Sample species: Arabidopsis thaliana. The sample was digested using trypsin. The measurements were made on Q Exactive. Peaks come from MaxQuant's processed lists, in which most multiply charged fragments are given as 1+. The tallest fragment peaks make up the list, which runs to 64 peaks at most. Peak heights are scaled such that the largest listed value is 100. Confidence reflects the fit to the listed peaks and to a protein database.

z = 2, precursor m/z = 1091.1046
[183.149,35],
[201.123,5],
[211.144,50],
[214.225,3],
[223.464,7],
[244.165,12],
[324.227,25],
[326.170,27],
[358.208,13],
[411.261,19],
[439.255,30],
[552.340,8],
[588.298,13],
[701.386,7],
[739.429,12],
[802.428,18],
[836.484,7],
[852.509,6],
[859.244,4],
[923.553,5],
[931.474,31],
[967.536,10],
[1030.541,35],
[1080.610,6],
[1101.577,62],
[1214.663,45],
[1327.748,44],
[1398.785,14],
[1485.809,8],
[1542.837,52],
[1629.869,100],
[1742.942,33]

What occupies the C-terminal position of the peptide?
Lysine, i.e. K.

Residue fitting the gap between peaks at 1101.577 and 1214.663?
The difference is 113.086, which corresponds to leucine or isoleucine (L/I), residue mass 113.084.

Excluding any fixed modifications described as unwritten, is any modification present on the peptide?
No, there is none to report.

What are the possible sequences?
DIPIISGSALLAVETLTENPK
Estimated confidence: 0.99

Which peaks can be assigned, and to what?
y2 +PK 244.165; y3 +N 358.208; y5 +TE 588.298; y6 +L 701.386; y7 +T 802.428; y8 +E 931.474; y9 +V 1030.541; y10 +A 1101.577; y11 +L 1214.663; y12 +L 1327.748; y13 +A 1398.785; y14 +S 1485.809; y15 +G 1542.837; y16 +S 1629.869; y17 +I 1742.942; b3 +DIP 326.170; b4 +I 439.255; b5 +I 552.340; a2 201.123; a4 411.261; IP-CO internal 183.149; IP internal 211.144; IPI internal 324.227

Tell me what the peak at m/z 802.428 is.
The identity of the m/z 802.428 peak is y7: the last 7 residues (TLTENPK), charge 1+.

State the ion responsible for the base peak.
For m/z 1629.869, the assignment is y16: the last 16 residues (SGSALLAVETLTENPK), charge 1+.

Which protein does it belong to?
Elongation factor Tu, chloroplastic (TUFA, P17745), residues 234 to 254 (shared; other genes: 2).